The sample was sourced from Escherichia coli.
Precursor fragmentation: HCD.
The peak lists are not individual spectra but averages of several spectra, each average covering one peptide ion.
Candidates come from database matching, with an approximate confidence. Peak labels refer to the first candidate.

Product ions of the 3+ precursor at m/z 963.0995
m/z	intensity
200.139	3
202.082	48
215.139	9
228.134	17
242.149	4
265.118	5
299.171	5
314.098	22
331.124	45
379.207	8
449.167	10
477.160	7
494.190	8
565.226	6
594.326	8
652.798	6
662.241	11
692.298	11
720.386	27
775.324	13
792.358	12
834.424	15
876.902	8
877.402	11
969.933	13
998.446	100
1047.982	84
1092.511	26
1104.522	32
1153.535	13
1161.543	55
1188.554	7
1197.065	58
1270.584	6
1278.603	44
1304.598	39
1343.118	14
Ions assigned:
  379.207 y3 +GFR
  720.386 y6 +PML
  834.424 y7 +N
  1092.511 y9 +EE
  1304.598 y11 +PD
  652.798 y11++
  876.902 y14++ +RYE
  969.933 y16++ +GE
  998.446 y17++ +G
  1047.982 y18++ +V
  1104.522 y19++ +L
  1161.543 y20++ +N
  1197.065 y21++ +A
  1278.603 y22++ +Y
  1343.118 y23++ +E
  792.358 b14++
  1188.554 y21-NH3++
  314.098 b3-H2O
  477.160 b4-H2O
  662.241 b6-H2O
  775.324 b7-H2O
  200.139 NL-CO internal
  228.134 NL internal
  299.171 ANL internal
  877.402 y14++ 13C
Possible sequences:
  SN[+0.9840]EYANLVGGERYEPDEENPMLGFR [0.90]
  SNEYAN[+0.9840]LVGGERYEPDEENPMLGFR [0.05]
PTMs: deamidation on N2
Formula: C124H183N33O45S
Matched intensity: 79%
From protein: Phosphoenolpyruvate synthase (ppsA, P23538)
Position in protein: 584-608
Residues the ladder does not order: S1-N2, G10-E11, R12-E14, P15-D16, P20-L22, G23-R25